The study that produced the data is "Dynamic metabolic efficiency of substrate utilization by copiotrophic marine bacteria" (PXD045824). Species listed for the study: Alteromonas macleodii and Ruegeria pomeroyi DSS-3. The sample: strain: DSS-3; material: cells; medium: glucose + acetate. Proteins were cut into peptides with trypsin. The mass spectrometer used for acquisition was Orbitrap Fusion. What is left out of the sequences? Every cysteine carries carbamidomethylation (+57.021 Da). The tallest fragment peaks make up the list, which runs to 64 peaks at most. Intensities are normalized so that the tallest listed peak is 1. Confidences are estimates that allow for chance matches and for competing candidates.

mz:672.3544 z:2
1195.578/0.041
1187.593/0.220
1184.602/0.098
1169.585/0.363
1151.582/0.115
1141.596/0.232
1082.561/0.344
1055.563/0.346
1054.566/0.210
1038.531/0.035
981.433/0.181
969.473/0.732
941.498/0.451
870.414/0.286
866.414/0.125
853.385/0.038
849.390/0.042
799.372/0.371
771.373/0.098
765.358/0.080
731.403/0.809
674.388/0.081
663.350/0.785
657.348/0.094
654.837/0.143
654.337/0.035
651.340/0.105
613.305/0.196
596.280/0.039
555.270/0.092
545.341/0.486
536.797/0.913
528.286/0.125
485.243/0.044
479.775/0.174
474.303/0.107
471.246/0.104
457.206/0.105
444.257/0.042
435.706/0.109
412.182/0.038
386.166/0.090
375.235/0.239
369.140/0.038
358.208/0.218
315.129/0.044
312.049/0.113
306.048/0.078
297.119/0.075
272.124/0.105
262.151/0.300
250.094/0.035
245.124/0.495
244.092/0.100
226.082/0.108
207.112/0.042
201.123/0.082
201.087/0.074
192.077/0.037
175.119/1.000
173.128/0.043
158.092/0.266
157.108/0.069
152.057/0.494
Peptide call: AAENARGEAVISR
Estimated confidence: 99%
PTMs: none; Error: -0.8 ppm; Share of listed intensity explained: 80%; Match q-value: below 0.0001; Protein match: 30S ribosomal protein S1 (rpsA, Q5LVA0); Measured neutral mass: 1342.694 Da; Order not fixed by the main ion series: A1-E3
Peak annotations: 175.12 -> y1 | 536.80 -> y10^2+ | 731.40 -> y7 | 663.35 -> p-H2O^2+ | 969.47 -> b10 | 245.12 -> y2-NH3 | 545.34 -> y5 | 799.37 -> b8 | 1169.59 -> b12 | 1055.56 -> y10-NH3 | 1082.56 -> b11 | 262.15 -> y2 | 870.41 -> b9 | 158.09 -> y1-NH3 | 375.24 -> y3 | 1141.60 -> a12 | 358.21 -> y3-NH3 | 1054.57 -> y10-H2O | 613.31 -> b6 | 479.78 -> y9^2+ | 528.29 -> y10-NH3^2+ | 1151.58 -> b12-H2O | 435.71 -> b9^2+ | 226.08 -> int EN-H2O | 474.30 -> y4 | 457.21 -> b5 | 272.12 -> b3 | 244.09 -> int EN | 771.37 -> a8 | 1184.60 -> y11-NH3 | 386.17 -> b4 | 201.12 -> int IS | 674.39 -> y6 | 297.12 -> int AEN-H2O | 201.09 -> int AE | 157.11 -> y1-H2O | 315.13 -> int AEN | 485.24 -> b10^2+ | 173.13 -> int IS-CO | 444.26 -> y8^2+ | 596.28 -> b6-NH3 | 369.14 -> b4-NH3 | 853.39 -> b9-NH3